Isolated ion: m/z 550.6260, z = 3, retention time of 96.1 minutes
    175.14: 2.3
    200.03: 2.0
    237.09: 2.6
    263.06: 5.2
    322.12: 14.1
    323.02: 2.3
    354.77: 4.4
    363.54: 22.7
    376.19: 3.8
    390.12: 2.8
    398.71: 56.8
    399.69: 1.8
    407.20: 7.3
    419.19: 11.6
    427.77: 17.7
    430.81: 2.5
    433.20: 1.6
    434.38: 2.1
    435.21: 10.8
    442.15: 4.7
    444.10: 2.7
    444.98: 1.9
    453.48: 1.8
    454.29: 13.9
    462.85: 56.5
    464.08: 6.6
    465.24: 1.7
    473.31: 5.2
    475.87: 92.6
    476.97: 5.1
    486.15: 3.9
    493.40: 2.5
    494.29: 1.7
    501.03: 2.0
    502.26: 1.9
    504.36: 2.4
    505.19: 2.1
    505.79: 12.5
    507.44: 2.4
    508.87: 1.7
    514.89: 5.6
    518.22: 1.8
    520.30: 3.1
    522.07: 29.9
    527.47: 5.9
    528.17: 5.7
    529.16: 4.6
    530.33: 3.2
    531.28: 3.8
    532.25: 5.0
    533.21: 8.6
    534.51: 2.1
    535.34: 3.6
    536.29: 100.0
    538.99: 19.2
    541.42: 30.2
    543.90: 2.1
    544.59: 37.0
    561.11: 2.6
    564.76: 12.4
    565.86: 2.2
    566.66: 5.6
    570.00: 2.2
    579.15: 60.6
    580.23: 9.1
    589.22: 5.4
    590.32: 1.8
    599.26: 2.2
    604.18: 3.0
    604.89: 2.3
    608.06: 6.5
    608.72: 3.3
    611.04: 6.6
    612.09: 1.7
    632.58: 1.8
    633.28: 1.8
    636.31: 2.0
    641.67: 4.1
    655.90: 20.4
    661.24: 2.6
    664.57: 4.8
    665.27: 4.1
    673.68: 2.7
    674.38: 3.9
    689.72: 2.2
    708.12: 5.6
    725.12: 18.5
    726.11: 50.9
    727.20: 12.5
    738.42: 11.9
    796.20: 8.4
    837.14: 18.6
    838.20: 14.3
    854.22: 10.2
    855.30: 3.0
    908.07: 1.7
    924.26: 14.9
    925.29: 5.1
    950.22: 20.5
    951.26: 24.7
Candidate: (+229.16)-SFFNAQFGSLFR - secure, 99%
Elemental formula: C76[13C]4H113N18[15N]O19; Explained intensity: 55%; Bonds covered: 9 of 11; Protein match: 5'-nucleotidase domain-containing protein 3 (Nt5dc3, Q3UHB1); Protein's organism: Mus musculus; Observed mass: 1648.856 Da; Stretches of unproven order: S1-F3
Peak annotations: 322.12 [y2], 435.21 [y3], 522.07 [y4], 579.15 [y5], 726.11 [y6], 363.54 [y6²⁺], 854.22 [y7], 427.77 [y7²⁺], 611.04 [b3], 725.12 [b4], 796.20 [b5], 398.71 [b5²⁺], 924.26 [b6], 536.29 [b7²⁺], 564.76 [b8²⁺], 738.42 [b11²⁺], 561.11 [y5-H2O], 655.90 [b10-H2O²⁺], 462.85 [b6²⁺ or y8²⁺], 544.59 [precursor-H2O³⁺], 580.23 [y5 13C], 612.09 [b3 13C], 727.20 [y6 13C], 855.30 [y7 13C]

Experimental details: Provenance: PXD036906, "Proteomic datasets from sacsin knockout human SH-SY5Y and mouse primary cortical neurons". The sample under study is from Mus musculus. Proteolytic enzyme: trypsin. Precursors were fragmented using CID. Fragment m/z values are accurate only to about 0.5.